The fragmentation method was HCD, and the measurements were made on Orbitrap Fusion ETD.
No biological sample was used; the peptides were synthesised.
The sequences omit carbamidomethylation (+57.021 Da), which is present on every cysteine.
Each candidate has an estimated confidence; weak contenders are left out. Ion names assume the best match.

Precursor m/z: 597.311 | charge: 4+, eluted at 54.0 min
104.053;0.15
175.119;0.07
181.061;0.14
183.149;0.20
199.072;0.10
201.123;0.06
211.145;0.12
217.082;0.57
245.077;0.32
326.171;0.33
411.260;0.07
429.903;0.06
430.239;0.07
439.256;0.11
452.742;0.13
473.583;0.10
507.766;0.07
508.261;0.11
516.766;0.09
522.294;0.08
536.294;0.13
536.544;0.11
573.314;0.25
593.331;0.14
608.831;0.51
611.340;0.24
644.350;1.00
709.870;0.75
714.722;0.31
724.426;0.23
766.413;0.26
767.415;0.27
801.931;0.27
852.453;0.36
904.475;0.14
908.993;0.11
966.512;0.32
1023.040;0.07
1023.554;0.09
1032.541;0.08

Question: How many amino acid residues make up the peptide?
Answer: 22 residues in total.

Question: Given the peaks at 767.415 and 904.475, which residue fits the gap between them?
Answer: Gap 137.060: histidine (H), residue mass 137.059.

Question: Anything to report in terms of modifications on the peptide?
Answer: Nope.

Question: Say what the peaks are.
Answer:
644.350	y12(2+)
709.870	y13(2+)
217.082	a2
608.831	y11(2+)
852.453	y16(2+)
326.171	internal PLD
245.077	b2
966.512	y18(2+)
714.722	y20(3+)
767.415	y7
801.931	y15(2+)
766.413	y14(2+)
611.340	internal PLDITA
183.149	internal PL-CO
104.053	imm(M)
904.475	y8
452.742	y8(2+)
536.294	y20(4+)
211.145	internal PL
439.256	internal PLDI
908.993	y17(2+)
536.544	y20(4+) M+1
508.261	y9-NH3(2+)
473.583	y13(3+)
516.766	y9(2+)
1032.541	y9
507.766	y9-H2O(2+)
430.239	y12(3+) M+1
175.119	y1
429.903	y12(3+)

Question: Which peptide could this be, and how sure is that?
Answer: DEPLDITALMAAIQHGHEAVVR
Match confidence: 0.99
Other candidates: none found